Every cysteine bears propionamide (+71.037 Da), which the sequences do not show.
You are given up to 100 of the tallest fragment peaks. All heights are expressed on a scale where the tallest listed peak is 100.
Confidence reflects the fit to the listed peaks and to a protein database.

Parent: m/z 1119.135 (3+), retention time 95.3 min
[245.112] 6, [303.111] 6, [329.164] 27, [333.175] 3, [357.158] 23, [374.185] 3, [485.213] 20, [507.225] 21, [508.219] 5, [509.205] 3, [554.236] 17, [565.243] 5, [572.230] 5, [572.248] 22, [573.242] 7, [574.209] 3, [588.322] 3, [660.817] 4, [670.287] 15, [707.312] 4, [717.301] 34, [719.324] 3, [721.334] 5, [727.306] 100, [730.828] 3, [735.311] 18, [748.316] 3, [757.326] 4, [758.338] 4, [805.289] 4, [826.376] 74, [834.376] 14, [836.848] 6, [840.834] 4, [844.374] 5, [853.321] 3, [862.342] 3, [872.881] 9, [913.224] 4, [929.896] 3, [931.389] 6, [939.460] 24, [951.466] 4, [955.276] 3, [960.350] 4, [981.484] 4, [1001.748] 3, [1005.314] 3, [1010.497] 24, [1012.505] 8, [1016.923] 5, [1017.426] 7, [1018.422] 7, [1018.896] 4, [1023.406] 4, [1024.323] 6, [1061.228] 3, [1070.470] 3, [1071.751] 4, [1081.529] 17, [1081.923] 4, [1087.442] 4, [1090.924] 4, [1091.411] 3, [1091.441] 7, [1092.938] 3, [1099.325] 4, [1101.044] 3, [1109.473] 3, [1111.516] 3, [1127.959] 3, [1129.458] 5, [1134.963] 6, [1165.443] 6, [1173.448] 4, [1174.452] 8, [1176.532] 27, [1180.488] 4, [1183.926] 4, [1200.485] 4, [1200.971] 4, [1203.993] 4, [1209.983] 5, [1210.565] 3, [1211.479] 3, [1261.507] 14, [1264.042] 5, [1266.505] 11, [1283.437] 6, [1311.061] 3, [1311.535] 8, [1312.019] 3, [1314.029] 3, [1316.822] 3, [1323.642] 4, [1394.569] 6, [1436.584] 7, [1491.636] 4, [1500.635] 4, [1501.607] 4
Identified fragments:
333.175 y3 +DAK
507.225 y4 +C
670.287 y5 +Y
727.306 y6 +G
826.376 y7 +V
939.460 y8 +I
1010.497 y9 +A
1081.529 y10 +A
1210.565 y11 +E
929.896 y16++
1016.923 y17++ +C
1203.993 y20++ +NLM[Oxidation]
1261.507 y21++ +D
1311.061 y22++ +V
357.158 b3 +[Acetyl]-AGW
485.213 b4 +Q
572.248 b5 +S
735.311 b6 +Y
834.376 b7 +V
1176.532 b10 +DNL
245.112 y4-H2O++
660.817 y12-H2O++
1081.923 y18-NH3++
554.236 b5-H2O
717.301 b6-H2O
931.389 b8-H2O
329.164 a3
707.312 a6
303.111 internal CQ
565.243 internal WQSY
1017.426 y17++ M+1
Match: [Acetyl]-AGWQSYVDNLM[Oxidation]CDGCCQEAAIVGYCDAK
Posterior probability: 99%
PTMs: acetylation on the N-terminus and oxidation on M11
Elemental formula: C140H211N37O49S5
Theoretical neutral mass: 3354.3760 Da
Matched intensity: 64%
Source protein: Profilin-2 (PFN2, P35080)
Protein positions: 2-29
Taxon: Homo sapiens
Observed mass: 3354.383 Da

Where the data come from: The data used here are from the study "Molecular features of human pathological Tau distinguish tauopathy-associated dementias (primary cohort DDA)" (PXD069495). Organism: Homo sapiens. Sample conditions: material: cerebral cortex; clinical group: chronic traumatic encephalopathy; extract: sarkosyl-insoluble fraction. Enzyme used for proteolysis: trypsin. Acquisition instrument: timsTOF Pro.